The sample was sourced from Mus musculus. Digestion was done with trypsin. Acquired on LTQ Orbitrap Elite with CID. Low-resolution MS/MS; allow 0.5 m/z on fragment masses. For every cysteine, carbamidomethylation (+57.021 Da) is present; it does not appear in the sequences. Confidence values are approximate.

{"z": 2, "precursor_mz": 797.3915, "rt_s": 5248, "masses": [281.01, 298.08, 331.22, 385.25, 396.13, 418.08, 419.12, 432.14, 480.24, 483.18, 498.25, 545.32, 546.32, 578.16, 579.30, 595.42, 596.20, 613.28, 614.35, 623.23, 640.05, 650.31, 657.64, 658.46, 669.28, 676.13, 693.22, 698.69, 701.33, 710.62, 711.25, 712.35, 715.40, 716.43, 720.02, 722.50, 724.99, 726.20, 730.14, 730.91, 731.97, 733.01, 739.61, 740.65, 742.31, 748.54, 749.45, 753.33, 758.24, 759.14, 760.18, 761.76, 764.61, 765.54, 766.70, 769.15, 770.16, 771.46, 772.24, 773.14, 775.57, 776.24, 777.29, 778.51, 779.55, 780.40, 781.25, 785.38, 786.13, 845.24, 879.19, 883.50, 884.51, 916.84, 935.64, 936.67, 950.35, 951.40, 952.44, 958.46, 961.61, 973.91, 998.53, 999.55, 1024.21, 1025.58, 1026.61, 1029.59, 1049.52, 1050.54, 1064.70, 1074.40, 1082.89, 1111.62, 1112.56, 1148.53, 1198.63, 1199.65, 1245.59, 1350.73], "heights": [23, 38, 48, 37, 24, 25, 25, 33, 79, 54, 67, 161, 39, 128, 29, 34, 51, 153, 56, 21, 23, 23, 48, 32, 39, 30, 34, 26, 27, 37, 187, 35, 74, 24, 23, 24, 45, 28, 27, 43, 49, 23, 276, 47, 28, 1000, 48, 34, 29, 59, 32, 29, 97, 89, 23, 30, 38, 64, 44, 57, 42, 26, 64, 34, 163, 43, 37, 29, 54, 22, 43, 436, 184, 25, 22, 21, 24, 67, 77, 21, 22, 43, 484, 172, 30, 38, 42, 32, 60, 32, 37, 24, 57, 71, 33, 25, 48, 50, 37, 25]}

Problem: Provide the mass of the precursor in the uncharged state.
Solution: 1592.768 Da, from (m/z − 1.00728) × 2.

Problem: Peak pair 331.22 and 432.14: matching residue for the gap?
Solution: The gap comes to 100.92. The residue that fits is threonine (T), residue mass 101.05.

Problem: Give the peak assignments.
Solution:
b2+: 281.01
b3-H3PO4+: 298.08
y3+: 331.22
b4-H3PO4+: 385.25
b3+: 396.13
y4+: 432.14
b4+: 483.18
b5-H3PO4+: 498.25
y5+: 545.32
y5+ 13C: 546.32
b5-H2O+: 578.16
b5-H2O+ 13C: 579.30
b5+: 596.20
b6-H3PO4+: 613.28
b6-H3PO4+ 13C: 614.35
b6-H2O+: 693.22
b6+: 711.25
b6+ 13C: 712.35
y7+: 715.40
y7+ 13C: 716.43
precursor-H3PO4++: 748.54
y9+: 883.50
y9+ 13C: 884.51
b10-H3PO4+: 951.40
y10+: 998.53
y10+ 13C: 999.55
b10+: 1049.52
b10+ 13C: 1050.54
y11+: 1111.62
y11+ 13C: 1112.56
y12+: 1198.63
b12-H2O+: 1245.59
b13+: 1350.73

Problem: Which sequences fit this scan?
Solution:
#1 S[Phospho]LDSLDPAGLLTSPK: 99%

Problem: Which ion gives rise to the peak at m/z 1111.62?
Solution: The ion observed at m/z 1111.62 is y11+. It represents the last 11 residues (LDPAGLLTSPK), charge 1+.

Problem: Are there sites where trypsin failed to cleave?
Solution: No missed cleavages.

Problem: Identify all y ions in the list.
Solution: y3, y4, y5, y7, y9, y10, y11 and y12.